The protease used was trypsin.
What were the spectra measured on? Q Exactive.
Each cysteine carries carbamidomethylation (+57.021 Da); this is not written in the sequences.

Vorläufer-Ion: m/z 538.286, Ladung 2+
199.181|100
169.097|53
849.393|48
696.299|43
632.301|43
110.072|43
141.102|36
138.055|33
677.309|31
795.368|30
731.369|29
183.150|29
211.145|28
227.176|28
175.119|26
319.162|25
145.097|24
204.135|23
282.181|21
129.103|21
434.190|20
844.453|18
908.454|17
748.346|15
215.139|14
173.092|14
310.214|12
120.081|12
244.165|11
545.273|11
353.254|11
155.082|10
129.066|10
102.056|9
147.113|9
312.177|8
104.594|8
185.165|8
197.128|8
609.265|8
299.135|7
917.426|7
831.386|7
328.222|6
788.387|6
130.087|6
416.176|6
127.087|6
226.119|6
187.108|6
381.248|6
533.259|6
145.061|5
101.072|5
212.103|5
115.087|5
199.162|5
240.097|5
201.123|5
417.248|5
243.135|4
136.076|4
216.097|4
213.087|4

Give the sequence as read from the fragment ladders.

Given a precursor m/z of 538.286 and a charge of 2+, the neutral mass equals 1074.557 Da.

In the y series, reading runs from the C-terminus and begins at water plus a proton (19.018):
y1 147.113: +128.095 = K
y2 204.135: +57.022 = G
y3 319.162: +115.027 = D
y4 434.190: +115.028 = D
y5 533.259: +99.069 = V
y7 677.309: +144.050 = a mass that would fit G + S
y8 748.346: +71.037 = A
y9 849.393: +101.047 = T
Delta mass, final y ion to intact peptide (MH+): 226.17 = maybe L/I + L/I

Start at 1.007 (a proton) and follow the b series from the N-terminus:
b2 227.176: +226.169 = maybe L/I + L/I
b3 328.222: +101.046 = T

The steps fix (226.169 Da)TA(144.050 Da)VDDGK, where a mass stands for residues that they leave open.

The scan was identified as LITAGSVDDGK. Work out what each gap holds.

226.169 Da is LI, whose residues add up to 226.168.
144.050 Da is GS, whose residues add up to 144.053.
Its calculated mass is 1074.556 Da, and the precursor gives 1074.557.

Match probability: 99%
Peak labels: 129.103 = y1-H2O, 130.087 = y1-NH3, 147.113 = y1, 187.108 = y2-NH3, 199.181 = a2, 204.135 = y2, 216.097 = int AGS, 227.176 = b2, 310.214 = b3-H2O, 319.162 = y3, 328.222 = b3, 381.248 = b4-H2O, 416.176 = y4-H2O, 434.190 = y4, 533.259 = y5, 677.309 = y7, 748.346 = y8, 831.386 = y9-H2O, 849.393 = y9
Looks chimeric with: APLVSGEM[Oxidation]TR, 2+, precursor 538.77. Ions: 169.097 = b2, 175.119 = y1, 282.181 = b3, 609.265 = y5, 696.299 = y6, 795.368 = y7, 908.454 = y8